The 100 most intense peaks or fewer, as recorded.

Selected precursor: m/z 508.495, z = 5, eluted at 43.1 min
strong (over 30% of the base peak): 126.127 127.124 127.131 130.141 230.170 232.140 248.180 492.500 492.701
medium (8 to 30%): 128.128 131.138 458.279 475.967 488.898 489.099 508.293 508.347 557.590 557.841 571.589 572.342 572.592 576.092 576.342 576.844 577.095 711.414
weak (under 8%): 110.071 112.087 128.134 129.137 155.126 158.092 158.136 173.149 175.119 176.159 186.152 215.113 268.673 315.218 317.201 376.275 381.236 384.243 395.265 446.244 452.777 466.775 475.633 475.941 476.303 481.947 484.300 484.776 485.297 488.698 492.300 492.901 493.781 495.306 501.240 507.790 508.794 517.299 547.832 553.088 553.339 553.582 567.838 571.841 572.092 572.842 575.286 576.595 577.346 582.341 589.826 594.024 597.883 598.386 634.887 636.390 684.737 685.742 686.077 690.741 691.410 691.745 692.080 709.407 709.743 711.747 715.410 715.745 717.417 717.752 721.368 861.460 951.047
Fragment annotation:
  175.119 y1 +R
  232.140 y2 +G
  501.240 y5 +PGD
  475.967 y9^3
  317.201 b1 +[TMT6plex]-S
  446.244 b2 +E
  575.286 b3 +E
  466.775 b4^2 +K[TMT6plex]
  158.092 y1-NH3
  215.113 y2-NH3
  488.898 precursor-H3PO4^5
  112.087 imm. R-NH3
  230.170 intact tag
  126.127 reporter ion
  127.124 reporter ion
  127.131 reporter ion
  128.128 reporter ion
  128.134 reporter ion
  129.137 reporter ion
  130.141 reporter ion
  131.138 reporter ion
  476.303 y9^3 13C
  489.099 precursor-H3PO4^5 13C
Possible peptides:
1) [TMT6plex]-SEEK[TMT6plex]T[Phospho]PIK[TMT6plex]K[TMT6plex]PGDGR (99%)
Chemical formula: C97[13C]16H193N24[15N]4O34P | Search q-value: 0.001

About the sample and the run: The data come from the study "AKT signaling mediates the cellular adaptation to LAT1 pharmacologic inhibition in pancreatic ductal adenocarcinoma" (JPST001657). The sample material stems from Homo sapiens. The proteins had been digested by trypsin. Which instrument? Q Exactive.